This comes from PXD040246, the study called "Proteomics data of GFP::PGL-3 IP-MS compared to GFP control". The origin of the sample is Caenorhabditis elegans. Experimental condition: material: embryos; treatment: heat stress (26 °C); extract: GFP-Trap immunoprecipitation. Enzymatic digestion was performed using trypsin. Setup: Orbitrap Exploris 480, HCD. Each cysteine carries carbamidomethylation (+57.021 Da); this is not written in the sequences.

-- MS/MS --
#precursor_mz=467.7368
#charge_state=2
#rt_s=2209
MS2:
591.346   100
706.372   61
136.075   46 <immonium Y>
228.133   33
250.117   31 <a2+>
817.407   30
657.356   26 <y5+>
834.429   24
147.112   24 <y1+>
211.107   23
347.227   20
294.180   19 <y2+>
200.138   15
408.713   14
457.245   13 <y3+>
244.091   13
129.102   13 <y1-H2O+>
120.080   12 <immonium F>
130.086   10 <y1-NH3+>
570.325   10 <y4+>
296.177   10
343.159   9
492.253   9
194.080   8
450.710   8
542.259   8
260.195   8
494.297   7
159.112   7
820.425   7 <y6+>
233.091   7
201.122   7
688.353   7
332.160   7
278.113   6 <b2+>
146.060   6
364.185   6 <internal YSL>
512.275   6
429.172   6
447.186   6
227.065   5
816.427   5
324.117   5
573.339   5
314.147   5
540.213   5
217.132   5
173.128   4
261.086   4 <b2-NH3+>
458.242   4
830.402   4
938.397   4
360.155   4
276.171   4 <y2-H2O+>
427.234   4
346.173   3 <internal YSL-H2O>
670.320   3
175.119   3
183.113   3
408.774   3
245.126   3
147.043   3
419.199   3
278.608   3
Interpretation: NYSLYFK
Estimated probability: 99%
Calculated mass: 933.4596 Da
Explained intensity: 30%
Bonds covered: 6 of 6
Protein: Histidine kinase/HSP90-like ATPase domain-containing protein (hsp-75, Q2L6Y6)
Measured neutral mass: 933.459 Da